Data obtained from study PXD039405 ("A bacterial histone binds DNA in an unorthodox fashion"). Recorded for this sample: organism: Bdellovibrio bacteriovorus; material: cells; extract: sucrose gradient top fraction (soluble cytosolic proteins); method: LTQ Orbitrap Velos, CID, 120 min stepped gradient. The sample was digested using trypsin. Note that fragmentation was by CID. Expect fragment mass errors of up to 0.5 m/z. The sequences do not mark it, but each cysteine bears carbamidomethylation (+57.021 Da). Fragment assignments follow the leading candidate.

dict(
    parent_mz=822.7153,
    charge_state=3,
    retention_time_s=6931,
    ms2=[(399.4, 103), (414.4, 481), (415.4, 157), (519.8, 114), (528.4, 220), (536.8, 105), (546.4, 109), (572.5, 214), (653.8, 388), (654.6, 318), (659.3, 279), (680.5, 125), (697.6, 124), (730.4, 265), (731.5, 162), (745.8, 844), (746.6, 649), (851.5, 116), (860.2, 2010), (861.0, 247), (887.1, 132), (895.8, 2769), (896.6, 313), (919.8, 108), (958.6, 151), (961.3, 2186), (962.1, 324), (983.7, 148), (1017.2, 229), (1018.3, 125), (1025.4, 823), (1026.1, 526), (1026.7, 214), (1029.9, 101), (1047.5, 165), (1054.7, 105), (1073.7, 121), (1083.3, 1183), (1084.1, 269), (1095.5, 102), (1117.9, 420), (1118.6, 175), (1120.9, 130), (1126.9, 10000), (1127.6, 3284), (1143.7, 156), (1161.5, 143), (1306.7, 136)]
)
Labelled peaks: 414.4 -> y4+; 860.2 -> y15++; 895.8 -> y16++; 961.3 -> y17++; 1025.4 -> y18++; 1083.3 -> y19++; 1126.9 -> y20++; 659.3 -> b6-H2O+; 730.4 -> b7-H2O+; 745.8 -> y13++ or b14-H2O++; 415.4 -> y4+ M+1; 731.5 -> b7-H2O+ M+1
Best candidate: TLSDEMAVEAIYANHDYEPAAR (prob. 99%)
Modified residues: none
Precursor error: +2.9 ppm
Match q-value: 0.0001
Source protein: Deoxyribodipyrimidine photolyase-class I (phr, Q6ML17)
Residues: 87-108
Order not shown by the fragments: T1-L2, V8-E18, P19-R22